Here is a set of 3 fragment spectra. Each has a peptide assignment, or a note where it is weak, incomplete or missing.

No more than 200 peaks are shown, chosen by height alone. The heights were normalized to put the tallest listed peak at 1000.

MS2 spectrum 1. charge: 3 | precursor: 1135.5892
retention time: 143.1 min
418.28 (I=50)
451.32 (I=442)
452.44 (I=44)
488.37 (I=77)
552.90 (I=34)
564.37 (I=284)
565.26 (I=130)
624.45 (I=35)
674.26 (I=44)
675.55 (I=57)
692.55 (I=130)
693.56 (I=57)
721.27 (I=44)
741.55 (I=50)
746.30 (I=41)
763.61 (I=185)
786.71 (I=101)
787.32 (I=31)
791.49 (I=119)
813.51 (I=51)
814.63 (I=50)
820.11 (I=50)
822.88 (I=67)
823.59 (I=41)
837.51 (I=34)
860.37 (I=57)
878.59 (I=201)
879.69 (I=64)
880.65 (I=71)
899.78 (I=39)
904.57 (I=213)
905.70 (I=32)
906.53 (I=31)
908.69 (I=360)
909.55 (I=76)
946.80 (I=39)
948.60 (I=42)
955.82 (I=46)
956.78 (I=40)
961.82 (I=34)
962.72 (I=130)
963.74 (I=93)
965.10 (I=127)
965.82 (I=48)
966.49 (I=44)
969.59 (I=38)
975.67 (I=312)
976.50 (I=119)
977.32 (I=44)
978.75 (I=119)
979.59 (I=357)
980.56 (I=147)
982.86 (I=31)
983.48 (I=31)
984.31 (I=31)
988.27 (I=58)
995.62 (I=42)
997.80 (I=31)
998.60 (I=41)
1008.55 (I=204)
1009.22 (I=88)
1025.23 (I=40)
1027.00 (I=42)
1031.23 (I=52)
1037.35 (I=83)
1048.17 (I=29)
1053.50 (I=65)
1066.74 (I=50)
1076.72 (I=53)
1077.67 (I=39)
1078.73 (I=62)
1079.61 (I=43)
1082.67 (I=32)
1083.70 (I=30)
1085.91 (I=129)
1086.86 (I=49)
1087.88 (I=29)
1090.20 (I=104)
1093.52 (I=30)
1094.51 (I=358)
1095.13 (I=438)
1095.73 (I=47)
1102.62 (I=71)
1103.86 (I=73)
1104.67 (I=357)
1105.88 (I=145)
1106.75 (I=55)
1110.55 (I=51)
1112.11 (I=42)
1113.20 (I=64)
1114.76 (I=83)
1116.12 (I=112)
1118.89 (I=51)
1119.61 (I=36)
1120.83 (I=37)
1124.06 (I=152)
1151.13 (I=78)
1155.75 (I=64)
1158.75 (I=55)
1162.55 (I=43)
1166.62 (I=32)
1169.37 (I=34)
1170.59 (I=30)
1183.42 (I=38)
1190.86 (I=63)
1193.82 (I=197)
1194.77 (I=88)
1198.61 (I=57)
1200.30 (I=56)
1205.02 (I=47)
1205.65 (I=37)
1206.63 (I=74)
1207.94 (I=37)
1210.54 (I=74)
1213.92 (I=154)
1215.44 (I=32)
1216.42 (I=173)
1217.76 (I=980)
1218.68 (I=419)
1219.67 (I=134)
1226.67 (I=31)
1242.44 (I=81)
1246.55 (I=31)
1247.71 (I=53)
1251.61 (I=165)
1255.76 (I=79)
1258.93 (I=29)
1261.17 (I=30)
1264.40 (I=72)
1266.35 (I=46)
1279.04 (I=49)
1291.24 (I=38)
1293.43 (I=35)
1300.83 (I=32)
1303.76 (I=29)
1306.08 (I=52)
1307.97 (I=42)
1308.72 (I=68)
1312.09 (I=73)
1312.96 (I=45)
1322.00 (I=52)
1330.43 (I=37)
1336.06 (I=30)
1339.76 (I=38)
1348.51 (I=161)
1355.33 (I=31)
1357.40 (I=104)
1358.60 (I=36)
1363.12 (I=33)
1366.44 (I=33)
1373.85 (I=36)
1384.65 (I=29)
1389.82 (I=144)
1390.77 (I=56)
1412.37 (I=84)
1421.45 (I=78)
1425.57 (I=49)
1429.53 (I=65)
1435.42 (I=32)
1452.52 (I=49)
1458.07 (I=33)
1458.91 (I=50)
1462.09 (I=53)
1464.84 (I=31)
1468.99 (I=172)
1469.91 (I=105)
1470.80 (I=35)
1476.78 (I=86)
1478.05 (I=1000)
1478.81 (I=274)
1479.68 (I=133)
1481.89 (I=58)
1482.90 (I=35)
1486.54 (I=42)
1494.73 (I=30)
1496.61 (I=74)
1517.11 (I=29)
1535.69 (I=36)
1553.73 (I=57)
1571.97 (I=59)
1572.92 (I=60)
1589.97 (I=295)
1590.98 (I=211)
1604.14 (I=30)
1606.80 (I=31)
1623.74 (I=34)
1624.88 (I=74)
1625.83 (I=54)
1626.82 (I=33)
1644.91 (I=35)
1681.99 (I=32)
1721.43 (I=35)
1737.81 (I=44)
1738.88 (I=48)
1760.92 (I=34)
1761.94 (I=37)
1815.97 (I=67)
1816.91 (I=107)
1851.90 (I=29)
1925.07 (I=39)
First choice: (tmtpro)-LMNQLAELN(deam)GSIGNYC(cam)QDVTDAQIK(tmtpro) (prob. 95%)
Protein's organism: Homo sapiens
Order not shown by the fragments: M2-Q4, G13-N14, C16-Q17
Peak annotations: 451.32 y1; 564.37 y2; 692.55 y3; 763.61 y4; 878.59 y5; 979.59 y6; 1078.73 y7; 1193.82 y8; 1481.89 y10; 1644.91 y11; 1815.97 y13; 908.69 y13^2; 965.10 y14^2; 1008.55 y15^2; 1037.35 y16^2; 1094.51 y17^2; 418.28 b1; 791.49 b4; 904.57 b5; 975.67 b6; 1104.67 b7; 1217.76 b8; 1389.82 b10; 1476.78 b11; 1589.97 b12; 1760.92 b14; 962.72 b15^2; 1213.92 b19^2; 1357.40 b22^2; 1478.05 b24^2; 1303.76 y9-H2O; 786.71 b12-H2O^2; 1412.37 b23-H2O^2; 1468.99 b24-H2O^2; 452.44 y1 13C; 565.26 y2 13C; 693.56 y3 13C; 879.69 y5 13C; 905.70 b5 13C; 976.50 b6 13C; 980.56 y6 13C; 1079.61 y7 13C; 1194.77 y8 13C; 1218.68 b8 13C; 1390.77 b10 13C; 1482.90 y10 13C; 1590.98 b12 13C; 1761.94 b14 13C

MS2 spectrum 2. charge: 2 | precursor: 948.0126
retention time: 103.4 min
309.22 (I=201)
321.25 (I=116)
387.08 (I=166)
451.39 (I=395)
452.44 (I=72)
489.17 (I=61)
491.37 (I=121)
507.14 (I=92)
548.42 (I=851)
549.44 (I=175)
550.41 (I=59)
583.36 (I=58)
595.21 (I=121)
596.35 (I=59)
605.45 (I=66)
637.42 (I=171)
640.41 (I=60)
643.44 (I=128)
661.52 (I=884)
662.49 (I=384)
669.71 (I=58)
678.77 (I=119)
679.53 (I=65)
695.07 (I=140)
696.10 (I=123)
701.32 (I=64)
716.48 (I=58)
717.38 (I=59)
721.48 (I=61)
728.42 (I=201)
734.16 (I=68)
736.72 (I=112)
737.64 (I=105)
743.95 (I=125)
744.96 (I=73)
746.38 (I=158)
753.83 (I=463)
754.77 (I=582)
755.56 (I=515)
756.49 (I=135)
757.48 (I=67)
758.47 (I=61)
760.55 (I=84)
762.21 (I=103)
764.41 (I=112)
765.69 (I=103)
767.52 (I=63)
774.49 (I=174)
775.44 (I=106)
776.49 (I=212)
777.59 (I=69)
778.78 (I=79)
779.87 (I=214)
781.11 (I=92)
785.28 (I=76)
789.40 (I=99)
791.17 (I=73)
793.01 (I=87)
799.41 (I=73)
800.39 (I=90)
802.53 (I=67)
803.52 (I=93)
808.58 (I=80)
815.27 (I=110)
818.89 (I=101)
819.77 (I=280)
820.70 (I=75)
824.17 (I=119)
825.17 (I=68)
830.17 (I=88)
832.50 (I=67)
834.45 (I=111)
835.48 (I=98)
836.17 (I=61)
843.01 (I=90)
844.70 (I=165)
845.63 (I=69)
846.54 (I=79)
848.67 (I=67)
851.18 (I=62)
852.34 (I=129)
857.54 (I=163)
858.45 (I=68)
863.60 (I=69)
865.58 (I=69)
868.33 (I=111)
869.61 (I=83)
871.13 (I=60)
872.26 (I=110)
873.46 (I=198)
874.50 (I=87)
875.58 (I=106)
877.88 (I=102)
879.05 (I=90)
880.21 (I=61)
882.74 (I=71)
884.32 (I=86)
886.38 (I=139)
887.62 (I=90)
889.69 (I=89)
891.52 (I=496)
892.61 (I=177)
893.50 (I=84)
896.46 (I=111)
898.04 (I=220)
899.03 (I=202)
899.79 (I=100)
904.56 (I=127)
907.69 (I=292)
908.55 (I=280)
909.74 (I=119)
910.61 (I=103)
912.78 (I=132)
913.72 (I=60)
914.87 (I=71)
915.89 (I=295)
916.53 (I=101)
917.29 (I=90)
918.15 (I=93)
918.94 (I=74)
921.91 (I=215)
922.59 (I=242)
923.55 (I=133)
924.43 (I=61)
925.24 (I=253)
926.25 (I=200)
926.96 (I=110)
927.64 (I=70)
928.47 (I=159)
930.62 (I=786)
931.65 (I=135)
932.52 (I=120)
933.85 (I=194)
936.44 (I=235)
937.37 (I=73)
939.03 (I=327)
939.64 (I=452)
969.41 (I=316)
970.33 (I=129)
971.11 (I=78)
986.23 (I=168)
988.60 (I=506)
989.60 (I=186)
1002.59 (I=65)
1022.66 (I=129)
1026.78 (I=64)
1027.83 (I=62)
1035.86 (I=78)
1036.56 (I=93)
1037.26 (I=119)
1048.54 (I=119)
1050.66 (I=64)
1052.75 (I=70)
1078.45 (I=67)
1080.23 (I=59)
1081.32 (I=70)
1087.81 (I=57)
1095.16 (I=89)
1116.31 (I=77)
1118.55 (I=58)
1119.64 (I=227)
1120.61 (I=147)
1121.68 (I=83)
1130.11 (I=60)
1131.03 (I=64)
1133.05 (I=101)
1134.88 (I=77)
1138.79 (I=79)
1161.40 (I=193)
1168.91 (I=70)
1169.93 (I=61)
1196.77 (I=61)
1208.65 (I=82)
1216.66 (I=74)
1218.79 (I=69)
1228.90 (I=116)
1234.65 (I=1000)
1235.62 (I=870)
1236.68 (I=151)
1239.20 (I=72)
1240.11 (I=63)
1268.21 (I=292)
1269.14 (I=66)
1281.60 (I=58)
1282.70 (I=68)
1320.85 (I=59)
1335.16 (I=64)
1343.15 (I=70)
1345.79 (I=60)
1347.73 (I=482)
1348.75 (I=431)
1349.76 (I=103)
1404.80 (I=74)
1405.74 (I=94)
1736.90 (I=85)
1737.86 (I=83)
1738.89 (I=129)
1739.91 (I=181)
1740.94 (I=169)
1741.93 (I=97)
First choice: (tmtpro)-GEGPEVDMN(deam)LPK(tmtpro) (prob. 99%)
Protein's organism: Homo sapiens
Order not shown by the fragments: G3-E5, L10-P11
Peak annotations: 451.39 y1; 661.52 y3; 776.49 y4; 907.69 y5; 1022.66 y6; 1121.68 y7; 1404.80 y10; 767.52 y11^2; 491.37 b2; 774.49 b5; 873.46 b6; 988.60 b7; 1119.64 b8; 1234.65 b9; 1216.66 b9-H2O; 746.38 a5; 548.42 y2 or b3; 1347.73 y9 or b10; 939.03 prec-H2O^2; 452.44 y1 13C; 662.49 y3 13C; 775.44 b5 13C; 777.59 y4 13C; 874.50 b6 13C; 989.60 b7 13C; 1120.61 b8 13C; 1235.62 b9 13C

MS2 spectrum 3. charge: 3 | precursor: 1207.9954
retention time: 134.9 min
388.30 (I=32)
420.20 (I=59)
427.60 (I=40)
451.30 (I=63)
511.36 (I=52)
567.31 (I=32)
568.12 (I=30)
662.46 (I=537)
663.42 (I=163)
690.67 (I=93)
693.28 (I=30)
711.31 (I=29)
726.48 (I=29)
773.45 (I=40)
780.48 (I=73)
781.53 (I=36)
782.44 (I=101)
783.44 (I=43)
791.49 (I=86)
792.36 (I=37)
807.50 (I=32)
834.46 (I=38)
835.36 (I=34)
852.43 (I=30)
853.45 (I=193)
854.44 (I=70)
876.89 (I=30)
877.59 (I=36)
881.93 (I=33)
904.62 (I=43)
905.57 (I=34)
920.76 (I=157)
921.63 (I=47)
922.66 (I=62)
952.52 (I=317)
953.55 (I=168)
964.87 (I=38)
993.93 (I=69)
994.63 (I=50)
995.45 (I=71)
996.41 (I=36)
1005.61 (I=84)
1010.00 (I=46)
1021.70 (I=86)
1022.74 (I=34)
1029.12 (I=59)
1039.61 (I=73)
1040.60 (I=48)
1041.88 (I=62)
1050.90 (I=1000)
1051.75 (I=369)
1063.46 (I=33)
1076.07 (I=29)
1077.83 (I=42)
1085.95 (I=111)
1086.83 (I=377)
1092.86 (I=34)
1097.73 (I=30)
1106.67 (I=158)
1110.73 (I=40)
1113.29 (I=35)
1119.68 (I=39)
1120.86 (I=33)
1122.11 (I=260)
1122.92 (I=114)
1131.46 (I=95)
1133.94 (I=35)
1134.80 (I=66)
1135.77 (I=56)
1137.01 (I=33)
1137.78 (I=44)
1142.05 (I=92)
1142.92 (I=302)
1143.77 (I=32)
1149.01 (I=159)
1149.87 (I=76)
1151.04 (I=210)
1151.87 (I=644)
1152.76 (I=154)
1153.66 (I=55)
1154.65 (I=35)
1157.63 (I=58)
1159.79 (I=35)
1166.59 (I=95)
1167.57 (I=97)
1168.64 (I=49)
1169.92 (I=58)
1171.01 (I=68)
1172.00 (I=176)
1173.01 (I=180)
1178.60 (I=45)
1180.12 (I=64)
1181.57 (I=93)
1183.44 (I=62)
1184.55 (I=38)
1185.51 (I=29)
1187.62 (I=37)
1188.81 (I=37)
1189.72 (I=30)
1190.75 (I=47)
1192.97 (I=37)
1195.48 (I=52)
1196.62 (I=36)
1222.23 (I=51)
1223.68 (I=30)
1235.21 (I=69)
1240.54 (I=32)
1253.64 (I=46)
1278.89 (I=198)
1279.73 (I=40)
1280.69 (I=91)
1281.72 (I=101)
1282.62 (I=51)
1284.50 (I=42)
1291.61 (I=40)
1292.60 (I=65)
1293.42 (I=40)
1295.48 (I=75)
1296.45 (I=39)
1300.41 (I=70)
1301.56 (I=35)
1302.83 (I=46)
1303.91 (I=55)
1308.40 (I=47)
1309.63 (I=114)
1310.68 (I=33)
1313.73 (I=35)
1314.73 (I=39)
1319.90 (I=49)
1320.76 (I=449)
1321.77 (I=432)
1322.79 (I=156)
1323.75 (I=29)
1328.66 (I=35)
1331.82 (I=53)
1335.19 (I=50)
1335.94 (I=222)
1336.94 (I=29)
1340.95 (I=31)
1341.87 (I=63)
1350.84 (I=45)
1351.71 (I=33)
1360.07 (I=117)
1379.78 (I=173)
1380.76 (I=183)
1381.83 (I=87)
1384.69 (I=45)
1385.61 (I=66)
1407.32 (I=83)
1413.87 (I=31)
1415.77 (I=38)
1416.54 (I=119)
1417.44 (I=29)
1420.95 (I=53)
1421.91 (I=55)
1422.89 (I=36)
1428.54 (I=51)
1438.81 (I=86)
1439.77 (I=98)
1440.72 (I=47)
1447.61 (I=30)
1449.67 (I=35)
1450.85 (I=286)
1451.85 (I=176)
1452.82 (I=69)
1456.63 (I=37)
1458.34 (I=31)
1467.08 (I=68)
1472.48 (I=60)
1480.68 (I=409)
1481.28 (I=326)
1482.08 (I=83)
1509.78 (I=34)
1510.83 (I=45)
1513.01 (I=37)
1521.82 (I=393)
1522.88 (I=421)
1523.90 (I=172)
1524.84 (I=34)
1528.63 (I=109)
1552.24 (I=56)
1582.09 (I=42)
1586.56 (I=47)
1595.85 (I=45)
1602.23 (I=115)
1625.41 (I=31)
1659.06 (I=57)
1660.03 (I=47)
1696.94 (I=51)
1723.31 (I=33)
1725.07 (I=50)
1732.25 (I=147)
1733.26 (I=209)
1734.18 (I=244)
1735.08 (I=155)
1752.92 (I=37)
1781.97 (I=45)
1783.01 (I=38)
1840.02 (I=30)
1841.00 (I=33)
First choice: (tmtpro)-DFGSAAVSLQ(deam)VAAPYSK(tmtpro)PSMTLEPNK(tmtpro) (prob. 35%)
Peak annotations: 451.30 y1; 662.46 y3; 791.49 y4; 904.62 y5; 1005.61 y6; 1223.68 y8; 1320.76 y9; 1840.02 y11; 920.76 y11^2; 1050.90 y13^2; 1085.95 y14^2; 1122.11 y15^2; 1335.94 y19^2; 1528.63 y24^2; 1602.23 y25^2; 420.20 b1; 567.31 b2; 711.31 b4; 782.44 b5; 853.45 b6; 952.52 b7; 1039.61 b8; 1281.72 b10; 1380.76 b11; 1522.88 b13; 1151.87 b17^2; 1309.63 b20^2; 1360.07 b21^2; 1416.54 b22^2; 1480.68 b23^2; 773.45 y4-H2O; 1142.92 b17-H2O^2; 1407.32 b22-H2O^2; 663.42 y3 13C; 783.44 b5 13C; 792.36 y4 13C; 854.44 b6 13C; 953.55 b7 13C; 1040.60 b8 13C; 1282.62 b10 13C; 1321.77 y9 13C; 1381.83 b11 13C; 1523.90 b13 13C; 1841.00 y11 13C

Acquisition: Species: Homo sapiens. Recorded for this sample: strain: HEK293A; material: cells; extract: streptavidin pulldown of biotinylated proteins; multiplexed conditions: Galphaq(Q209L)-TurboID, Galphaq(wild type)-TurboID, TurboID-CaaX control. Protease for the digest: trypsin. Which instrument and fragmentation? Orbitrap Fusion and CID. Fragment tolerance: 0.5 m/z.